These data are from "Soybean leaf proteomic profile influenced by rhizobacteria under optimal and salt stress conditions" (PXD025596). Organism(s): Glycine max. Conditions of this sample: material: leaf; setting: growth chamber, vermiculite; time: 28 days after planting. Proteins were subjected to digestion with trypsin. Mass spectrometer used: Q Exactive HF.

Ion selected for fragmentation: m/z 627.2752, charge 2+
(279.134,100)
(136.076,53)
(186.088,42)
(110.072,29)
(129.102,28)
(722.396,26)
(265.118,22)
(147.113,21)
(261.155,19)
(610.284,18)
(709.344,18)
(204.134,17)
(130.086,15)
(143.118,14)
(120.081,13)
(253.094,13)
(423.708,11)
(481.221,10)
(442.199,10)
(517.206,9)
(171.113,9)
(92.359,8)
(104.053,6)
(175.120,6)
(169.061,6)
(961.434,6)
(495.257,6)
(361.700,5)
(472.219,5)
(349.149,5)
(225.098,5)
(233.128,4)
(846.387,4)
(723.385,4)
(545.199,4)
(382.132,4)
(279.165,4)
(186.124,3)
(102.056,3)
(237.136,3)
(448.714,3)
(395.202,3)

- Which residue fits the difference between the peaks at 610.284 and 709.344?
  The step is 99.060; valine (V) has residue mass 99.068 and matches it.

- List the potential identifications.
  YEDHVDSFGGK - firm, 99%

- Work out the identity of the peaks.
  imm Y (136.076), imm H (110.072), y1-H2O+ (129.102), a2+ (265.118), y1+ (147.113), y3+ (261.155), y6+ (610.284), y7+ (709.344), y2+ (204.134), y1-NH3+ (130.086), imm F (120.081), int DH (253.094), y8++ (423.708), y9++ (481.221), a4+ (517.206), y9+ (961.434), y5+ (495.257), y9-H2O++ (472.219), int SFGG (349.149), int DH-CO (225.098), b4+ (545.199), int EDH (382.132), y2-H2O+ (186.124), imm E (102.056), int HV (237.136)

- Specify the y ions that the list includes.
  y1, y2, y3, y5, y6, y7, y8 and y9.